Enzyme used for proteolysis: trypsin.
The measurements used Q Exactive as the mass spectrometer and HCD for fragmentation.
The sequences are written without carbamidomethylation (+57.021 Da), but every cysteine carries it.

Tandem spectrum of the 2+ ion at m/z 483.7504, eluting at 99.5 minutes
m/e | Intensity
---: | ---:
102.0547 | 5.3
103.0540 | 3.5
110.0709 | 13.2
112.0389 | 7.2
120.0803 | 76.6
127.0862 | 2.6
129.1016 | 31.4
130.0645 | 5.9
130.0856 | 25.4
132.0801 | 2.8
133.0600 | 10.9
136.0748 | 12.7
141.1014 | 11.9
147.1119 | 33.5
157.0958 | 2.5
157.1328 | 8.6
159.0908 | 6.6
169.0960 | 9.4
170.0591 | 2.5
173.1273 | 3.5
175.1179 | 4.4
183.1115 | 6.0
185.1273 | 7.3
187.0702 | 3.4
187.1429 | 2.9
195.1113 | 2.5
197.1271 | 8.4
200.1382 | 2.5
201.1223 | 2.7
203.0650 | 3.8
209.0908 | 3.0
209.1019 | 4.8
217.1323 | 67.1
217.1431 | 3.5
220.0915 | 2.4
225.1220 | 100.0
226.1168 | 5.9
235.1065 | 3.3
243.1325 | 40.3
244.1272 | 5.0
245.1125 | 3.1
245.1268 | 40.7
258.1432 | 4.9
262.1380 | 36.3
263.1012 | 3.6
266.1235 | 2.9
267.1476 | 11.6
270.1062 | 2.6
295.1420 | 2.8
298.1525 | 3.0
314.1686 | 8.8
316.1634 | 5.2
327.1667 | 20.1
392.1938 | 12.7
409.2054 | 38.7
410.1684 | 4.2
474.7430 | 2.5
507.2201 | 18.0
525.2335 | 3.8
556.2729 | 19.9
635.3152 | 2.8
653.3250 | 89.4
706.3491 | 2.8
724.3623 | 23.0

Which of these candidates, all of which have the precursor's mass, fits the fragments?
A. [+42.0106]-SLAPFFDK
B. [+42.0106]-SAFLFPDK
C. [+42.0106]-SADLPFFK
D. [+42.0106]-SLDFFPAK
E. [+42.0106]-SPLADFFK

A, peptide [+42.0106]-SLAPFFDK. Matches among the b and y ions: 9 for A, 2 for B, 1 for C, 3 for D and 2 for E.

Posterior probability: 0.99
Peak identities: 147.1119 = y1; 262.1380 = y2; 409.2054 = y3; 556.2729 = y4; 653.3250 = y5; 327.1667 = y5++; 724.3623 = y6; 243.1325 = b2; 314.1686 = b3; 129.1016 = y1-H2O; 130.0856 = y1-NH3; 244.1272 = y2-H2O; 245.1125 = y2-NH3; 635.3152 = y5-H2O; 706.3491 = y6-H2O; 225.1220 = b2-H2O; 102.0547 = a1; 474.7430 = precursor-H2O++; 141.1014 = int(AP-CO); 157.1328 = int(LA-CO); 169.0960 = int(AP); 185.1273 = int(LA); 217.1323 = int(PF-CO); 235.1065 = int(FD-CO); 245.1268 = int(PF); 263.1012 = int(FD); 267.1476 = int(FF-CO); 295.1420 = int(FF); 316.1634 = int(APF); 392.1938 = int(PFF); 410.1684 = int(FFD); 507.2201 = int(PFFD); 120.0803 = immonium F